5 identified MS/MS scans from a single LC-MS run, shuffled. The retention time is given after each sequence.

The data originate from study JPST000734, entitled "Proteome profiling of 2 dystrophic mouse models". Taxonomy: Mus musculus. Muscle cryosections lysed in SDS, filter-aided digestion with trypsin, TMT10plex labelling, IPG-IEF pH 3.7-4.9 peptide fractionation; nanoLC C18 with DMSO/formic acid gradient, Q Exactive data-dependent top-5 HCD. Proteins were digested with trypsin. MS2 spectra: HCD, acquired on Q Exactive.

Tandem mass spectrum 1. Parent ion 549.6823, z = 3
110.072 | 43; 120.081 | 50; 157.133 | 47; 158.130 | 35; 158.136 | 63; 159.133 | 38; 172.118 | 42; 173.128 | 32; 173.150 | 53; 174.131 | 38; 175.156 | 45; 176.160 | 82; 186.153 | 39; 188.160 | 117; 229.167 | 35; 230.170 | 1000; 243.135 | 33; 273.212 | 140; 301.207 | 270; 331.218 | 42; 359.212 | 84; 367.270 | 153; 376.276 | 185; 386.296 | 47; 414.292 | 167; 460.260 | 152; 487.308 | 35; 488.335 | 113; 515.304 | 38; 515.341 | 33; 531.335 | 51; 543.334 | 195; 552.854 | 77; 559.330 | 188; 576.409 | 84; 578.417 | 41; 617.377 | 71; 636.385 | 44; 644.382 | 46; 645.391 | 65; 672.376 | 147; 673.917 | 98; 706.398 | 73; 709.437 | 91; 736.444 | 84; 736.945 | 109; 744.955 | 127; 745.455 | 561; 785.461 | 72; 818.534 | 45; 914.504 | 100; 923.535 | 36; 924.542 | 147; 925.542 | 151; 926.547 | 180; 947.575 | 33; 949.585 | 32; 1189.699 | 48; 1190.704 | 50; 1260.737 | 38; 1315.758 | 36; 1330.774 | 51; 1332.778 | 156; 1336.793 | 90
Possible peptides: {"(+229.16)-ALEELEK(+229.16)K(+229.16)": 0.99}
Peak annotations:
mz,ion
230.170,cleaved tag
301.207,b1
543.334,b3
376.276,y1
414.292,b2
367.270,y2(2+)
672.376,b4
273.212,a1
488.335,y4(2+)
914.504,b6
673.917,y7(2+)
552.854,y5(2+)
785.461,b5
617.377,y6(2+)
386.296,a2
644.382,a4
636.385,b7(2+)
515.341,a3
Recorded at 37.7 min

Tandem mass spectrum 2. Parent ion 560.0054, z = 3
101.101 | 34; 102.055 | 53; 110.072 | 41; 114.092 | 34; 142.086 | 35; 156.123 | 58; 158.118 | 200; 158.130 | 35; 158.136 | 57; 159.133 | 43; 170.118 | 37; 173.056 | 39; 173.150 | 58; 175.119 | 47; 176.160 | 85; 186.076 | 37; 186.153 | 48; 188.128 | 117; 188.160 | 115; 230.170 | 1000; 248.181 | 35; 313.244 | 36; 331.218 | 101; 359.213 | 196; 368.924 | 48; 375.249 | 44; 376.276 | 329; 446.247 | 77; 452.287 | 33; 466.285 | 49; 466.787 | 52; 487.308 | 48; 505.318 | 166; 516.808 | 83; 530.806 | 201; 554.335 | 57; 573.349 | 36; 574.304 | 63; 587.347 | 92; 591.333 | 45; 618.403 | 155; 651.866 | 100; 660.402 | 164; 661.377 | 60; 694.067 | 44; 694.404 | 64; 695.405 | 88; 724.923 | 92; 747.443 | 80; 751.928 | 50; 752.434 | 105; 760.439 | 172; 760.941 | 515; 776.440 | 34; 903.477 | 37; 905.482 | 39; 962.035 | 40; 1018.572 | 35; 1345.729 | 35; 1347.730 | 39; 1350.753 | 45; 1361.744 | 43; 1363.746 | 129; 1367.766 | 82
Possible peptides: {"(+229.16)-ESQK(+229.16)EIEK(+229.16)": 0.99}
Peak annotations:
mz,ion
230.170,cleaved tag
376.276,y1
530.806,b5(2+)
359.213,b1
505.318,y2
660.402,y7(2+)
618.403,y3
331.218,a1
651.866,b7(2+)
587.347,b6(2+)
747.443,y4
446.247,b2
574.304,b3
554.335,precursor-NH3(3+)
102.055,imm E
466.787,b4(2+) iso1
466.285,b4(2+)
487.308,y2-H2O
Recorded at 22.3 min

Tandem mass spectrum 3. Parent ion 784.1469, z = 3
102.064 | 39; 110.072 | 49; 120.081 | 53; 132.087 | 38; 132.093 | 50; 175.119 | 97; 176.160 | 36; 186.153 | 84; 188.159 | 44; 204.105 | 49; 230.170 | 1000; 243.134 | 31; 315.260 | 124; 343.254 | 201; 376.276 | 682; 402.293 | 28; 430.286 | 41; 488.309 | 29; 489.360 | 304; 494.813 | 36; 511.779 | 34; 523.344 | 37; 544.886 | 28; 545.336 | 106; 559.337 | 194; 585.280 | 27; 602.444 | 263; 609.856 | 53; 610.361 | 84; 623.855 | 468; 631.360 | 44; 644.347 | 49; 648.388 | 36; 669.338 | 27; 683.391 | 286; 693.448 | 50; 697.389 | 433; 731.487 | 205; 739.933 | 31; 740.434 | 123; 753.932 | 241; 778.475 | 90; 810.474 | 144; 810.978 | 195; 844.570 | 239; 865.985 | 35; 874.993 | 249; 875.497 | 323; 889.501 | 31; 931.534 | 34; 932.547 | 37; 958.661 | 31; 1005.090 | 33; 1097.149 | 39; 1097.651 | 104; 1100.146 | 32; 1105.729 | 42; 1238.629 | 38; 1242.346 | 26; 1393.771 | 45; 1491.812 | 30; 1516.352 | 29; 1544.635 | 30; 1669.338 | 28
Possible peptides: {"(+229.16)-LSSNK(+229.16)EEFILEILK(+229.16)": 0.99}
Peak annotations:
mz,ion
230.170,cleaved tag
376.276,y1
623.855,b7(2+)
697.389,b8(2+)
875.497,b11(2+) iso1
489.360,y2
602.444,y3
874.993,b11(2+)
753.932,b9(2+)
844.570,y5
731.487,y4
343.254,b1
810.978,b10(2+) iso1
559.337,b6(2+)
810.474,b10(2+)
315.260,a1
778.475,precursor-NH3(3+)
120.081,imm F
1393.771,b8
631.360,b4
430.286,b2
494.813,b5(2+)
865.985,b11-H2O(2+)
931.534,b12(2+)
243.134,int LE
402.293,a2
Recorded at 57.5 min

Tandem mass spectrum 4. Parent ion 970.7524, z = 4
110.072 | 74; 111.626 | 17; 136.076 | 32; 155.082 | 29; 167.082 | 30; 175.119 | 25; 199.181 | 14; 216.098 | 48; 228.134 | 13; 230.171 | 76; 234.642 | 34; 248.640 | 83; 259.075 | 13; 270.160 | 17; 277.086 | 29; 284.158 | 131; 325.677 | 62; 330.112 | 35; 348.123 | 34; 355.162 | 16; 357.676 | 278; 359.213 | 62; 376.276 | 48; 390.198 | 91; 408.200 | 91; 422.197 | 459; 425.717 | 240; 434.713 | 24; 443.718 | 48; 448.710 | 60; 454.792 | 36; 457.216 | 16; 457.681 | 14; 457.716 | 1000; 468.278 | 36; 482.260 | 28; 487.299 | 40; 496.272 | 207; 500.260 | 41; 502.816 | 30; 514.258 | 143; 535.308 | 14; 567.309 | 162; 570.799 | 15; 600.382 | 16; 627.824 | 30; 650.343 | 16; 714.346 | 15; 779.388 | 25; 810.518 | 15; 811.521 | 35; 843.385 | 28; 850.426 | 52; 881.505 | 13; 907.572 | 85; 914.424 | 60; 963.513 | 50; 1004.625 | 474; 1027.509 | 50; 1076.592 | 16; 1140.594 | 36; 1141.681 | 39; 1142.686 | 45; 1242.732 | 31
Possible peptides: {"(+229.16)-EHAM(+15.99)EALLNTSTM(+15.99)EQATEYLLTHPPPIIGGVVR": 0.99}
Peak annotations:
mz,ion
457.716,b6(2+)
1004.625,y10
422.197,b5(2+)
357.676,b4(2+)
496.272,b2
567.309,b3
514.258,b7(2+)
284.158,b3(2+)
907.572,y9
248.640,b2(2+)
230.171,cleaved tag
110.072,imm H
359.213,b1
914.424,b6
448.710,b6-H2O(2+)
850.426,b6-CH4SO
1027.509,b7
963.513,b7-CH4SO
216.098,int NT
1142.686,y11 iso1
487.299,y5
1141.681,y11
468.278,a2
1140.594,b8
330.112,int AM(+15.99)E-H2O
348.123,int AM(+15.99)E
136.076,imm Y
1242.732,y12
627.824,b9(2+)
502.816,y10(2+)
277.086,int M(+15.99)E
843.385,b5
779.388,b5-CH4SO
175.119,y1
1076.592,b8-CH4SO
600.382,y6
650.343,b4-CH4SO
714.346,b4
810.518,y8
570.799,b8(2+)
228.134,int LN
259.075,int M(+15.99)E-H2O
Recorded at 56.0 min

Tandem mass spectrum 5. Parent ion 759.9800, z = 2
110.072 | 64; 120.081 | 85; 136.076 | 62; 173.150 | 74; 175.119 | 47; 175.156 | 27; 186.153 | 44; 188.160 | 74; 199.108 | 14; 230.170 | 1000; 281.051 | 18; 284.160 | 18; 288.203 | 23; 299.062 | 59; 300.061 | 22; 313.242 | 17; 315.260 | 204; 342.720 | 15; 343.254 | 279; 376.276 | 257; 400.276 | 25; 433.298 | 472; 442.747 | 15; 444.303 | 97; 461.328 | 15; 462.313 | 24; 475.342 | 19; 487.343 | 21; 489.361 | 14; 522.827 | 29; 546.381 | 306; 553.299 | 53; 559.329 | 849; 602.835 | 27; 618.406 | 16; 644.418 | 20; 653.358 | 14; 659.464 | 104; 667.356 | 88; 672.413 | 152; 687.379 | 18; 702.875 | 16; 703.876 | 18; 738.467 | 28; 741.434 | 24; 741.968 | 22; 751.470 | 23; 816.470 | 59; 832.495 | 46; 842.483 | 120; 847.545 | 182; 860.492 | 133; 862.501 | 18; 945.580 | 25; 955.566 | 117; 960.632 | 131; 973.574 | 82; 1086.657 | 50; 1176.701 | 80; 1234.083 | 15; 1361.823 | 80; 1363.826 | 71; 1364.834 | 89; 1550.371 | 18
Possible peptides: {"(+229.16)-LTDISTIIGK(+229.16)": 0.99}
Peak annotations:
mz,ion
230.170,cleaved tag
559.329,b3
433.298,y2
546.381,y3
343.254,b1
376.276,y1
315.260,a1
847.545,y6
672.413,b4
860.492,b6
960.632,y7
842.483,b6-H2O
955.566,b7-H2O
659.464,y4
444.303,b2
973.574,b7
1176.701,y9
1086.657,b8
832.495,a6
945.580,a7
741.434,b5-H2O
751.470,precursor-NH3(2+)
644.418,a4
Recorded at 56.2 min